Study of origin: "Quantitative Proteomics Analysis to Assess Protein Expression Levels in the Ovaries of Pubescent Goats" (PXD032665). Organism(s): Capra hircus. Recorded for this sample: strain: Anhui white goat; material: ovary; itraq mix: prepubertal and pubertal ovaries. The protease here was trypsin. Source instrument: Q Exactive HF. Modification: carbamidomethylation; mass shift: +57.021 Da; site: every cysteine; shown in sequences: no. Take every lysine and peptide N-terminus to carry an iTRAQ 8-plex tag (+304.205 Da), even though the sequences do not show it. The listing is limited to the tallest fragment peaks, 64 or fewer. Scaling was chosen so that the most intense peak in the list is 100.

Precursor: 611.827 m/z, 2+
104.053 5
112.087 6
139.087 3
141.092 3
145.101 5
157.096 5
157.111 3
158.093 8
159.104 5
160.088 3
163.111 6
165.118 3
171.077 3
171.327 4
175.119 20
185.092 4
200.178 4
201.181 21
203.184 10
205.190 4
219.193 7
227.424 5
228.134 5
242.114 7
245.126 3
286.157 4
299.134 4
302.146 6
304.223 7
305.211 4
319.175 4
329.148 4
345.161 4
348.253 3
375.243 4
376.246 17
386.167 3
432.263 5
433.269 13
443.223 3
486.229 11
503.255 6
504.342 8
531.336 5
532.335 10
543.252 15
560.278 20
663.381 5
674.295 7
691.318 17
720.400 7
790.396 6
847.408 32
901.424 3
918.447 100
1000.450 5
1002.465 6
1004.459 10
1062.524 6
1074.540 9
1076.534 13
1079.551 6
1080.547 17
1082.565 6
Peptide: AGVMGP[Oxidation]AGSR, 75%
Observed mass: 1221.639 Da
Fragment assignments:
m/z 104.053: imm(M)
m/z 112.087: imm(R-NH3)
m/z 158.093: y1-NH3+
m/z 175.119: y1+
m/z 242.114: internal-GP[Oxidation]A
m/z 245.126: y2-NH3+
m/z 299.134: internal-GP[Oxidation]AG
m/z 302.146: y3-NH3+
m/z 305.211: intact tag
m/z 319.175: y3+
m/z 329.148: internal-P[Oxidation]AGS
m/z 345.161: internal-GVMG
m/z 348.253: a1+
m/z 376.246: b1+
m/z 433.269: b2+
m/z 486.229: y5-NH3+
m/z 503.255: y5+
m/z 504.342: a3+
m/z 532.335: b3+
m/z 543.252: y6-NH3+
m/z 560.278: y6+
m/z 663.381: b4+
m/z 674.295: y7-NH3+
m/z 691.318: y7+
m/z 720.400: b5+
m/z 790.396: y8+
m/z 847.408: y9+